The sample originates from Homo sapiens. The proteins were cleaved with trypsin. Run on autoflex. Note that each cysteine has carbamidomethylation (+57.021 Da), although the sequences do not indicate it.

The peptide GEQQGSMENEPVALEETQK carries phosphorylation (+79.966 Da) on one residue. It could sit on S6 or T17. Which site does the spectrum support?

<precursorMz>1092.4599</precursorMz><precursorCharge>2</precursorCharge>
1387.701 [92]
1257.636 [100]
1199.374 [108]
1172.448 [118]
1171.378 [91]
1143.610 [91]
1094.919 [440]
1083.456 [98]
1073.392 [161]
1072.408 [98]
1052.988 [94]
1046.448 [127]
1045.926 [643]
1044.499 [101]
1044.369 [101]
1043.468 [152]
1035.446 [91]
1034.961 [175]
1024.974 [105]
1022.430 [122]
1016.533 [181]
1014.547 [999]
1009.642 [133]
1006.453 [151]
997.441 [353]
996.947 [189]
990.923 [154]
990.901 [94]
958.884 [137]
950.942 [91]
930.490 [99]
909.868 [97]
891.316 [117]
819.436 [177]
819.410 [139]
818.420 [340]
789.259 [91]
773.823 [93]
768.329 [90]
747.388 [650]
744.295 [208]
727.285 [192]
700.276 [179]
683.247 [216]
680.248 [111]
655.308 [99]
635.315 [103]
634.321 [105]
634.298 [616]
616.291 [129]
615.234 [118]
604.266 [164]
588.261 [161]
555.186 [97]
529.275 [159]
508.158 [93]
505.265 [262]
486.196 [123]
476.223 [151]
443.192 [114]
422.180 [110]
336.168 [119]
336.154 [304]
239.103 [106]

The modification must be on S6, not on T17, to fit y5 at 634.298, y6 at 747.388 and y9 at 1014.547. The modified residue is S6: GEQQGS[+79.9663]MENEPVALEETQK.

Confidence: 99%
Matched peaks: 1014.547: y9 | 747.388: y6 | 634.298: y5 | 818.420: y7 | 505.265: y4 | 700.276: b7-H3PO4 | 990.923: y17-NH3(2+) | 1043.468: p-H3PO4(2+) | 616.291: y5-H2O | 443.192: b4 | 1257.636: y11 | 1072.408: b10-H3PO4 | 1083.456: p-H2O(2+) | 1143.610: y10